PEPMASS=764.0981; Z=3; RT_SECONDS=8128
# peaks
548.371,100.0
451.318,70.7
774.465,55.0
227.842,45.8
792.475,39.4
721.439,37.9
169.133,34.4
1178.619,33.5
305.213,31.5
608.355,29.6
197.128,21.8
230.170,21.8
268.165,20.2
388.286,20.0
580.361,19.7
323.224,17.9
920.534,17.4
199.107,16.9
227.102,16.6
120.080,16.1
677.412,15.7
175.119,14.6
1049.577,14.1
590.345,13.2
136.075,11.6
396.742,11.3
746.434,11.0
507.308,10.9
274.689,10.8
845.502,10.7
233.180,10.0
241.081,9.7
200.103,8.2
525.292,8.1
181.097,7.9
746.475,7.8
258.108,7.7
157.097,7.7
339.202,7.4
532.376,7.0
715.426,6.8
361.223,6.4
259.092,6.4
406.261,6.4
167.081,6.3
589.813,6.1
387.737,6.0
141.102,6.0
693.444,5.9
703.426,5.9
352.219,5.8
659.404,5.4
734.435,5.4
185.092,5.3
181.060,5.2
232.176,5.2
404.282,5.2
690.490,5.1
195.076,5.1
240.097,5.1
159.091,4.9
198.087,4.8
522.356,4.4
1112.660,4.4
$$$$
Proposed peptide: (tmtpro)-TTTLAQEEPVAAPEPK(tmtpro)
Certainty: 99%
Elemental formula: C89[13C]14H170N20[15N]4O33
Calculated monoisotopic mass: 2289.2713 Da
Explained intensity: 69%
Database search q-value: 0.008
Neutral mass: 2289.272 Da
Order taken from the database: P9-A11
Peak assignments:
- 451.32: y1
- 548.37: y2
- 274.69: y2++
- 677.41: y3
- 774.47: y4
- 387.74: y4++
- 845.50: y5
- 1112.66: y8
- 406.26: b1
- 507.31: b2
- 608.36: b3
- 721.44: b4
- 792.48: b5
- 920.53: b6
- 1049.58: b7
- 1178.62: b8
- 659.40: y3-H2O
- 590.35: b3-H2O
- 703.43: b4-H2O
- 580.36: a3
- 693.44: a4
- 169.13: internal-PV-CO
- 197.13: internal-PV
- 199.11: internal-EP-CO
- 200.10: internal-AQ
- 227.10: internal-EP
- 240.10: internal-QE-H2O
- 241.08: internal-EE-H2O
- 258.11: internal-QE
- 259.09: internal-EE
- 268.17: internal-PVA
- 339.20: internal-PVAA
- 305.21: tag ion

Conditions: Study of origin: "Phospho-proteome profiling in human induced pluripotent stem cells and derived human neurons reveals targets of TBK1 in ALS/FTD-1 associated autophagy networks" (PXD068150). The analysed material came from Homo sapiens. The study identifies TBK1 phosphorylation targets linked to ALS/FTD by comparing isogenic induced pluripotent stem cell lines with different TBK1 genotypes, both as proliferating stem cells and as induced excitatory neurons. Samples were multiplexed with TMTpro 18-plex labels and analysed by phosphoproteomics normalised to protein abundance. Conditions of this sample: method: TMTpro 18-plex, Orbitrap HCD MS2. The peptides come from proteins digested with trypsin. The data were collected using HCD fragmentation.